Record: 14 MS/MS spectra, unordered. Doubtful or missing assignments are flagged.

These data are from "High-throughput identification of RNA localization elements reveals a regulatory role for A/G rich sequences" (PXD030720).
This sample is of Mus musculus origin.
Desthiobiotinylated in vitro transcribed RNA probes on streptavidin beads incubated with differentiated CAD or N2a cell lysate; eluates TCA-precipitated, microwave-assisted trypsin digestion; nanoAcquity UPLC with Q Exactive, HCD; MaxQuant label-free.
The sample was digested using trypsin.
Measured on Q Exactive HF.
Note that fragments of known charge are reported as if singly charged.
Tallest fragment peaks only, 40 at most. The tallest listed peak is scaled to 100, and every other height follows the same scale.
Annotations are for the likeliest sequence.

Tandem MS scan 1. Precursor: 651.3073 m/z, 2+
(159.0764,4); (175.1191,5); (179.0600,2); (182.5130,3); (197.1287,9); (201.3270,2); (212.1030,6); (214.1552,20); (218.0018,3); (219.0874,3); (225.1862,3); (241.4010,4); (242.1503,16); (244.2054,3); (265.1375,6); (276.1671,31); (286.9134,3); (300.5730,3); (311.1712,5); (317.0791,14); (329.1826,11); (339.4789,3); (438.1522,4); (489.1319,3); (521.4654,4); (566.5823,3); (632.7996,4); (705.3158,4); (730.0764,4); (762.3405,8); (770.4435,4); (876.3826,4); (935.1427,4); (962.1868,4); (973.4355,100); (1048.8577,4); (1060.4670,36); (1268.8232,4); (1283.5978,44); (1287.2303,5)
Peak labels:
| m/z | ion |
|---|---|
| 175.1191 | y1+ +R |
| 276.1671 | y2+ +T |
| 705.3158 | y6+ |
| 762.3405 | y7+ +G |
| 876.3826 | y8+ +N |
| 973.4355 | y9+ +P |
| 1060.4670 | y10+ +S |
| 242.1503 | b2+ +QL |
| 329.1826 | b3+ +S |
| 311.1712 | b3-H2O+ |
| 214.1552 | a2+ |
| 212.1030 | PN internal |
Assignment: QLSPNGGQEDTR
Certainty: very high

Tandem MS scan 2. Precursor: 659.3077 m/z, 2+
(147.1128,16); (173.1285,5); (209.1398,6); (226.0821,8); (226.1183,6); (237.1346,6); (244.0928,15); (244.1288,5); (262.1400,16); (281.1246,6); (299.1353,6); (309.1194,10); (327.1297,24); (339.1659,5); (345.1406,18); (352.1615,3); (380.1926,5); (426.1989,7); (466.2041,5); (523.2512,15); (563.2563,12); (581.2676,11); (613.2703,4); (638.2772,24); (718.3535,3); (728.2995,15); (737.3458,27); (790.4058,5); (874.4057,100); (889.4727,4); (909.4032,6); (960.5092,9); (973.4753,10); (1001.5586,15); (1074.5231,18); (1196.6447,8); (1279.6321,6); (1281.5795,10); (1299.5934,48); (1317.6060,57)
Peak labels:
| m/z | ion |
|---|---|
| 147.1128 | y1+ +K |
| 262.1400 | y2+ +D |
| 523.2512 | y4+ +NF |
| 638.2772 | y5+ +D |
| 737.3458 | y6+ +V |
| 874.4057 | y7+ +H |
| 973.4753 | y8+ +V |
| 1074.5231 | y9+ +T |
| 244.0928 | b2+ +EN |
| 345.1406 | b3+ +T |
| 581.2676 | b5+ +VH |
| 909.4032 | b8+ +VDN |
| 244.1288 | y2-H2O+ |
| 226.0821 | b2-H2O+ |
| 327.1297 | b3-H2O+ |
| 426.1989 | b4-H2O+ |
| 563.2563 | b5-H2O+ |
| 1317.6060 | parent+ |
| 209.1398 | VH-CO internal |
| 237.1346 | VH internal |
| 352.1615 | HVD internal |
| 466.2041 | HVDN internal |
Assignment: ENTVHVDNFDK
Certainty: very high

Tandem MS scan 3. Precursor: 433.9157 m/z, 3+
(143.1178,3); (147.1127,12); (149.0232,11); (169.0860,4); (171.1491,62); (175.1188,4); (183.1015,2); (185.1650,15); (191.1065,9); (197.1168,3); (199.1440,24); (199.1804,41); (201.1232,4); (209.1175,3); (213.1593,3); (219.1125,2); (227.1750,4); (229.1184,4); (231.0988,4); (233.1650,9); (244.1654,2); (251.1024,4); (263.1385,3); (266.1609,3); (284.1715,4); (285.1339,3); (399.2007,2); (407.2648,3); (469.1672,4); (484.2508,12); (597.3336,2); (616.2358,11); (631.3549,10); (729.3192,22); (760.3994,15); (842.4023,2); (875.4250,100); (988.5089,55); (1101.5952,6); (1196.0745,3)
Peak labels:
| m/z | ion |
|---|---|
| 147.1127 | y1+ +K |
| 407.2648 | y3+ +FL |
| 631.3549 | y5+ +SH |
| 760.3994 | y6+ +E |
| 875.4250 | y7+ +D |
| 988.5089 | y8+ +I |
| 1101.5952 | y9+ +I |
| 199.1440 | b2+ +VV |
| 171.1491 | a2+ |
| 185.1650 | VI-CO internal |
| 199.1804 | II-CO internal |
| 201.1232 | ID-CO internal |
| 213.1593 | VI internal |
| 227.1750 | II internal |
| 229.1184 | ID internal |
| 285.1339 | HF internal |
| 469.1672 | DESH internal |
Assignment: VVIIDESHFLK
Certainty: very high

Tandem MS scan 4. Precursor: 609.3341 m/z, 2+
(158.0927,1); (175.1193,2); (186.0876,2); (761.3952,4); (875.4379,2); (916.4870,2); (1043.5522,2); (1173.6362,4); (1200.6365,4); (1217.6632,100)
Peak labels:
| m/z | ion |
|---|---|
| 175.1193 | y1+ +R |
| 186.0876 | b2+ +QG |
| 1043.5522 | b9+ |
| 916.4870 | y7-NH3+ |
| 158.0927 | a2+ |
| 1217.6632 | parent+ |
Assignment: QGVRGRQFNR
Certainty: low

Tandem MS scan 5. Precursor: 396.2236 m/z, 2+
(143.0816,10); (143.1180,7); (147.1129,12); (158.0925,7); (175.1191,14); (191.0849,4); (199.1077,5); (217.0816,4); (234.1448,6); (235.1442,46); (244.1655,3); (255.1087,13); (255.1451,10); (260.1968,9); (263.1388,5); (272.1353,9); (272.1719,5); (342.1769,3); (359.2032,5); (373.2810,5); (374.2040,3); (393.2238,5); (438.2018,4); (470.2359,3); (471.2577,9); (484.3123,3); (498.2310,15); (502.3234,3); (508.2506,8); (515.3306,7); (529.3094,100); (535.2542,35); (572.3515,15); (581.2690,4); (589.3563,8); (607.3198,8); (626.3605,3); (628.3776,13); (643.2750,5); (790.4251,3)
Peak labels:
| m/z | ion |
|---|---|
| 175.1191 | y1+ +R |
| 272.1719 | y2+ +P |
| 359.2032 | y3+ +S |
| 529.3094 | y5+ +GL |
| 628.3776 | y6+ +V |
| 263.1388 | b2+ +YV |
| 158.0925 | y1-NH3+ |
| 255.1451 | y2-NH3+ |
| 342.1769 | y3-NH3+ |
| 235.1442 | a2+ |
Assignment: YVGLSPR
Certainty: very high

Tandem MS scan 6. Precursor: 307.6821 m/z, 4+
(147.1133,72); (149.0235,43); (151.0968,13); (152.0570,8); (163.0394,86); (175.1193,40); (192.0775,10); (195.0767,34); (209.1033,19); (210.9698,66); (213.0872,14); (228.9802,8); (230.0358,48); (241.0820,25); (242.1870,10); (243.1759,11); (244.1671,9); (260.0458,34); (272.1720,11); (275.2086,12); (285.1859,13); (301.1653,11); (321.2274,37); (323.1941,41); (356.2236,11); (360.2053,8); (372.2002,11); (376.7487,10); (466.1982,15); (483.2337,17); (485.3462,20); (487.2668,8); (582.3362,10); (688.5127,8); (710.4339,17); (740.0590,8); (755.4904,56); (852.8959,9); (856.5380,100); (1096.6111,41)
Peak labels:
| m/z | ion |
|---|---|
| 147.1133 | y1+ +K |
| 275.2086 | y2+ +K |
| 485.3462 | y4+ +PL |
| 243.1759 | y4++ |
| 321.2274 | y5++ +R |
| 755.4904 | y6+ +N |
| 856.5380 | y7+ +T |
| 1096.6111 | y9-H2O+ |
| 372.2002 | TNR internal |
Assignment: IEETNRPLKK
Certainty: very high

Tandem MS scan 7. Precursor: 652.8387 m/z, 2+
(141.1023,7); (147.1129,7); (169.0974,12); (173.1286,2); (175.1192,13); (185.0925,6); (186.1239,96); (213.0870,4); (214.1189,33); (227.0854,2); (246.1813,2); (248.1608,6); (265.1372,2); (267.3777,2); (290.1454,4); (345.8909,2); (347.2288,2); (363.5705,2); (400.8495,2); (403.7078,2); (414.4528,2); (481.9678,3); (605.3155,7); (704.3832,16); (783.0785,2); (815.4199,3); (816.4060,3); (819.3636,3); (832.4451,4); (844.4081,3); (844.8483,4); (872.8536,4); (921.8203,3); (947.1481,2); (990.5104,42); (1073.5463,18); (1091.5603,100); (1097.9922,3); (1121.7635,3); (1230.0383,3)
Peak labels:
| m/z | ion |
|---|---|
| 147.1129 | y1+ +K |
| 248.1608 | y2+ +T |
| 347.2288 | y3+ +V |
| 605.3155 | y5+ +EE |
| 704.3832 | y6+ +V |
| 832.4451 | y7+ +Q |
| 990.5104 | y9+ +GT |
| 1091.5603 | y10+ +T |
| 214.1189 | b2+ +NV |
| 815.4199 | y7-NH3+ |
| 1073.5463 | y10-H2O+ |
| 186.1239 | a2+ |
Assignment: NVTGTQVEEVTK
Certainty: very high

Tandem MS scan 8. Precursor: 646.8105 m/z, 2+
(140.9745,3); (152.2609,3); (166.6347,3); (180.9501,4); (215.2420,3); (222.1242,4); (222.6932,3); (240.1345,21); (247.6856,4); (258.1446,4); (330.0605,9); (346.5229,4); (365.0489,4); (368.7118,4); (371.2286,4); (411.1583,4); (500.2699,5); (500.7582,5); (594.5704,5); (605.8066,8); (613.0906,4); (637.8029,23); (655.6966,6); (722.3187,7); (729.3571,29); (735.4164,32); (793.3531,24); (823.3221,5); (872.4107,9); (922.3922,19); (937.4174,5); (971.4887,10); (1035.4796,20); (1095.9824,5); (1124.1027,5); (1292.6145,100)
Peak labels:
| m/z | ion |
|---|---|
| 722.3187 | y6+ |
| 793.3531 | y7+ +A |
| 922.3922 | y8+ +E |
| 1035.4796 | y9+ +L |
| 258.1446 | b2+ +EK |
| 371.2286 | b3+ +L |
| 500.2699 | b4+ +E |
| 729.3571 | y7-CH4SO+ |
| 240.1345 | b2-H2O+ |
| 637.8029 | parent-H2O++ |
| 1292.6145 | parent+ |
Assignment: EKLEAEM[+15.9949]EAAR
Certainty: high

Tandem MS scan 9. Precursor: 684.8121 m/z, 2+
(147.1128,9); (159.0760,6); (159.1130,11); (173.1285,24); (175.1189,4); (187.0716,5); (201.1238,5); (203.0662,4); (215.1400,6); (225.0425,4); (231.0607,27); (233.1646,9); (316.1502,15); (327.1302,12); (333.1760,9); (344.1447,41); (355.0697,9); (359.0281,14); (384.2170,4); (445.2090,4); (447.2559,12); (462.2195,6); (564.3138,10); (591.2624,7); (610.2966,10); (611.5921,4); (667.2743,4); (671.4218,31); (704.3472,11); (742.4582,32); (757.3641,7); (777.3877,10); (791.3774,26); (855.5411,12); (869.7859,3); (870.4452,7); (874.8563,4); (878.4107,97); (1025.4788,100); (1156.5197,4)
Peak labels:
| m/z | ion |
|---|---|
| 147.1128 | y1+ +K |
| 333.1760 | y3+ +EG |
| 462.2195 | y4+ +E |
| 591.2624 | y5+ +E |
| 704.3472 | y6+ +L |
| 791.3774 | y7+ +S |
| 878.4107 | y8+ +S |
| 1025.4788 | y9+ +F |
| 231.0607 | b2+ +DD |
| 344.1447 | b3+ +I |
| 203.0662 | a2+ |
| 316.1502 | a3+ |
| 159.0760 | EG-CO internal |
| 173.1285 | SL-CO internal |
| 187.0716 | EG internal |
| 201.1238 | SL internal |
Assignment: DDIFSSLEEEGK
Certainty: very high

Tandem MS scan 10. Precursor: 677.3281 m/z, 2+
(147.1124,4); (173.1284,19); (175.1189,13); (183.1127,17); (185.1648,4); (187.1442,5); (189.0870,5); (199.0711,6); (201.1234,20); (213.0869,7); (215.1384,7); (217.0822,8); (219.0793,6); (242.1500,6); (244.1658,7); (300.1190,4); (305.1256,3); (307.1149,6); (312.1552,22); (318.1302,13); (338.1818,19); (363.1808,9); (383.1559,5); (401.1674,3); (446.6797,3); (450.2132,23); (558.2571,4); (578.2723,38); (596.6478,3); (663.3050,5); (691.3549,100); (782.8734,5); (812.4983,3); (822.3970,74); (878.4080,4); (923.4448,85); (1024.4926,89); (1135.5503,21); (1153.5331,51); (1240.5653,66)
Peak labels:
| m/z | ion |
|---|---|
| 175.1189 | y1+ +R |
| 363.1808 | y3+ +GM |
| 450.2132 | y4+ +S |
| 578.2723 | y5+ +Q |
| 691.3549 | y6+ +L |
| 822.3970 | y7+ +M |
| 923.4448 | y8+ +T |
| 1024.4926 | y9+ +T |
| 1153.5331 | y10+ +E |
| 1240.5653 | y11+ +S |
| 201.1234 | b2+ +IS |
| 663.3050 | b6+ |
| 183.1127 | b2-H2O+ |
| 312.1552 | b3-H2O+ |
| 173.1284 | a2+ |
| 189.0870 | SE-CO internal |
| 199.0711 | SE-H2O internal |
| 217.0822 | SE internal |
| 242.1500 | LQ internal |
| 300.1190 | SET-H2O internal |
| 318.1302 | SET internal |
Assignment: ISETTMLQSGMR
Certainty: very high

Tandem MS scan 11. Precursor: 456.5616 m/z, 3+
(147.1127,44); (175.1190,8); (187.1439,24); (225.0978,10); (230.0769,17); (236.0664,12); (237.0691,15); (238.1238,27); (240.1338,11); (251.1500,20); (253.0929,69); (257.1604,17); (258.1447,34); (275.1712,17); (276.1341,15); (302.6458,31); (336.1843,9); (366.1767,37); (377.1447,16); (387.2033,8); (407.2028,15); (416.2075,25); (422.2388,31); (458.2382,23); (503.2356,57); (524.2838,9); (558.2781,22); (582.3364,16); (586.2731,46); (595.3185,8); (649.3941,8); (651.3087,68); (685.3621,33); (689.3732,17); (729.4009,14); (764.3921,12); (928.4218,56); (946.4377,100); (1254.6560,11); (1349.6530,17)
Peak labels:
| m/z | ion |
|---|---|
| 147.1127 | y1+ +K |
| 275.1712 | y2+ +Q |
| 422.2388 | y3+ +F |
| 651.3087 | y5+ +ND |
| 764.3921 | y6+ +L |
| 253.0929 | b2+ +DH |
| 366.1767 | b3+ +L |
| 503.2356 | b4+ +H |
| 302.6458 | b5++ +T |
| 416.2075 | b7++ +LN |
| 946.4377 | b8+ +D |
| 257.1604 | y2-H2O+ |
| 258.1447 | y2-NH3+ |
| 586.2731 | b5-H2O+ |
| 407.2028 | b7-H2O++ |
| 928.4218 | b8-H2O+ |
| 225.0978 | a2+ |
| 230.0769 | ND internal |
| 251.1500 | HL internal |
| 276.1341 | FQ internal |
| 377.1447 | NDF internal |
Assignment: DHLHTLNDFQK
Certainty: very high

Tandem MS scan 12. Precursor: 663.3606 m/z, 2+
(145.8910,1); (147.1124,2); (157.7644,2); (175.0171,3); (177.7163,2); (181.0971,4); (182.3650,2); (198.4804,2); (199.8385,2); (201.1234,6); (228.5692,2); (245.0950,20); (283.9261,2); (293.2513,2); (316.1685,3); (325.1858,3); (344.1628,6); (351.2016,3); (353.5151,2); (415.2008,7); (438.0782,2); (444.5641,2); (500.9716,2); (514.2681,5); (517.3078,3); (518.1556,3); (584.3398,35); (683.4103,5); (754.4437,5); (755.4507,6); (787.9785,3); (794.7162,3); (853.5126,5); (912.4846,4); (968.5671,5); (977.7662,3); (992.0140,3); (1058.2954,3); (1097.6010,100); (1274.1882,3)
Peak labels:
| m/z | ion |
|---|---|
| 147.1124 | y1+ +K |
| 584.3398 | y6+ |
| 683.4103 | y7+ +V |
| 754.4437 | y8+ +A |
| 853.5126 | y9+ +V |
| 1097.6010 | y11+ +PM[+15.9949] |
| 201.1234 | a2+ |
| 245.0950 | PM[+15.9949] internal |
| 344.1628 | VPM[+15.9949] internal |
| 351.2016 | PPVG internal |
| 415.2008 | PM[+15.9949]VA internal |
| 514.2681 | PM[+15.9949]VAV internal |
Assignment: EVPM[+15.9949]VAVPPVGSK
Certainty: very high

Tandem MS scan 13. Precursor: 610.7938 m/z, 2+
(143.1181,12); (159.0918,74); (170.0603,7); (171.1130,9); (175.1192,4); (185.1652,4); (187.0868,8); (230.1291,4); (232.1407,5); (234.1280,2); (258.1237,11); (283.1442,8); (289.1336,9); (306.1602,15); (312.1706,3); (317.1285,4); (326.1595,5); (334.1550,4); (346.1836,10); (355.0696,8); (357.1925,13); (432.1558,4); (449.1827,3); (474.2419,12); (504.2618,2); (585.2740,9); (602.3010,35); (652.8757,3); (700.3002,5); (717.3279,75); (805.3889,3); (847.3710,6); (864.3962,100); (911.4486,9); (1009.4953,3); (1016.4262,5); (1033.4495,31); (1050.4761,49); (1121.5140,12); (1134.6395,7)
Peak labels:
| m/z | ion |
|---|---|
| 175.1192 | y1+ +R |
| 232.1407 | y2+ +G |
| 346.1836 | y3+ +N |
| 474.2419 | y4+ +Q |
| 602.3010 | y5+ +Q |
| 717.3279 | y6+ +D |
| 864.3962 | y7+ +F |
| 1050.4761 | y8+ +W |
| 1121.5140 | y9+ +A |
| 171.1130 | b2+ +VA |
| 357.1925 | b3+ +W |
| 504.2618 | b4+ +F |
| 585.2740 | y5-NH3+ |
| 700.3002 | y6-NH3+ |
| 847.3710 | y7-NH3+ |
| 1033.4495 | y8-NH3+ |
| 143.1181 | a2+ |
| 230.1291 | AW-CO internal |
| 258.1237 | AW internal |
| 306.1602 | WF-CO internal |
| 334.1550 | WF internal |
| 449.1827 | WFD internal |
| 159.0918 | imm W |
Assignment: VAWFDQQNGR
Certainty: very high

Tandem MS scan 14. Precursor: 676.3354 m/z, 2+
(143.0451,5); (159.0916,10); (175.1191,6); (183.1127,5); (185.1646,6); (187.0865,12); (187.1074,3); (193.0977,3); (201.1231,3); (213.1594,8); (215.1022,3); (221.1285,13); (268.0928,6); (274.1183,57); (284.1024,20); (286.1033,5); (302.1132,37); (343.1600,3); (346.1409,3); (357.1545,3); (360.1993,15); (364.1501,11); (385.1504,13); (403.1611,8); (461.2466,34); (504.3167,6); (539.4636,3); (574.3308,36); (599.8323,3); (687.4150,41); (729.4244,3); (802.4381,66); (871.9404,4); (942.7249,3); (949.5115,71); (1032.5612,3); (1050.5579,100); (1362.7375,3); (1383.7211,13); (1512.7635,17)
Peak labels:
| m/z | ion |
|---|---|
| 175.1191 | y1+ +R |
| 360.1993 | y3+ +GQ |
| 461.2466 | y4+ +T |
| 574.3308 | y5+ +L |
| 687.4150 | y6+ +L |
| 802.4381 | y7+ +D |
| 949.5115 | y8+ +F |
| 1050.5579 | y9+ +T |
| 302.1132 | b2+ +DW |
| 403.1611 | b3+ +T |
| 284.1024 | b2-H2O+ |
| 385.1504 | b3-H2O+ |
| 274.1183 | a2+ |
| 346.1409 | TFD-H2O internal |
| 364.1501 | TFD internal |
| 159.0916 | imm W |
Assignment: DWTFDLLTGQR
Certainty: very high